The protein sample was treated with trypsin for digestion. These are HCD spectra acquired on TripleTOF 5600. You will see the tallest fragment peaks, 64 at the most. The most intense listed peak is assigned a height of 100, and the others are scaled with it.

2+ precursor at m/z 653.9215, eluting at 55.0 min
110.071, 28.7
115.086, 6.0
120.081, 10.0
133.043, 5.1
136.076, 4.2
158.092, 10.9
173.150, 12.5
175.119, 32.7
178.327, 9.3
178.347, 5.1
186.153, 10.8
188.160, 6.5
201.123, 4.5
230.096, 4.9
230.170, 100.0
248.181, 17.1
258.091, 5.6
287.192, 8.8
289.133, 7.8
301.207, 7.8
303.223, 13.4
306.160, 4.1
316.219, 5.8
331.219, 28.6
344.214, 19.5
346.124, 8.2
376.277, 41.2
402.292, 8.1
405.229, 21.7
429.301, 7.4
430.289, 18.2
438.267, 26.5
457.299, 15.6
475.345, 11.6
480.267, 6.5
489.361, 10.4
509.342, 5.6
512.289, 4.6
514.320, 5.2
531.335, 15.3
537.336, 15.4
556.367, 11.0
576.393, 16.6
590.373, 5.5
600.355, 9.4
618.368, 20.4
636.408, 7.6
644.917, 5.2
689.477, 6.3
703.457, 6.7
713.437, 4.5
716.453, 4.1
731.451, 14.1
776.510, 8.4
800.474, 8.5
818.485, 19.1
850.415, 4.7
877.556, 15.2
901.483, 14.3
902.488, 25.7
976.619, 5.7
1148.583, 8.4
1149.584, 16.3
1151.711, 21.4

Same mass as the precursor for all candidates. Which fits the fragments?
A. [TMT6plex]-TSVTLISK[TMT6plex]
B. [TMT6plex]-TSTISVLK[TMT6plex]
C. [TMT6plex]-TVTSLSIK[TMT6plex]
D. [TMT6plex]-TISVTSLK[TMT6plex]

Best fit: C
Match counts for b and y ions: 7 for A, 5 for B, 13 for C and 9 for D.

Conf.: very strong
Peaks accounted for:
y(1)+: 376.277
y(2)+: 489.361
y(3)+: 576.393
y(4)+: 689.477
y(5)+: 776.510
y(6)+: 877.556
y(7)+: 976.619
b(1)+: 331.219
b(2)+: 430.289
b(3)+: 531.335
b(4)+: 618.368
b(5)+: 731.451
b(6)+: 818.485
b(4)-H2O+: 600.355
b(5)-H2O+: 713.437
b(6)-H2O+: 800.474
a(1)+: 303.223
a(2)+: 402.292
a(4)+: 590.373
a(5)+: 703.457
p-H2O++: 644.917
cleaved tag: 230.170